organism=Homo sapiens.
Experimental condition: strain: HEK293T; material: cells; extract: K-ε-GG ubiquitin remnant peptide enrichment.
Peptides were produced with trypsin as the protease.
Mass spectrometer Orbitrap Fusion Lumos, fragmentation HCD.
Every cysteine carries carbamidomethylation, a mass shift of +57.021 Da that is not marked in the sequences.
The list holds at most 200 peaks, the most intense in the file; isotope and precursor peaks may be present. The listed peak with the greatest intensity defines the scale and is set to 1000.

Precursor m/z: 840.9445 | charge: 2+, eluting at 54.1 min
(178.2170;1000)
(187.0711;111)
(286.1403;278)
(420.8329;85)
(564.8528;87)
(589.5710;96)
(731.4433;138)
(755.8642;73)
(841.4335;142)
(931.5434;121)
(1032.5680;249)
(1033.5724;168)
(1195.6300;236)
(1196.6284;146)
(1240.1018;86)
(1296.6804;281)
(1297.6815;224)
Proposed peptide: DAVVTYTAESK(gg)GVVK
Confidence: fairly confident, 85%
Could also be: none found
Mods: a diglycine remnant of ubiquitin on K11
Calculated monoisotopic mass: 1679.8730 Da
Mass error: +0.9 ppm
Share of listed intensity explained: 52%
Bonds covered: 6 of 14
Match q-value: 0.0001
Protein: Solute carrier family 12 member 2 (SLC12A2, P55011)
Protein's organism: Homo sapiens
Measured neutral mass: 1679.874 Da
Stretches of unproven order: D1-A2, T7-E9, S10-K15
Labelled peaks:
187.07  b(2)
286.14  b(3)
731.44  y(6)
1032.57  y(9)
1033.57  y(9) iso1
1195.63  y(10)
1196.63  y(10) iso1
1296.68  y(11)
1297.68  y(11) iso1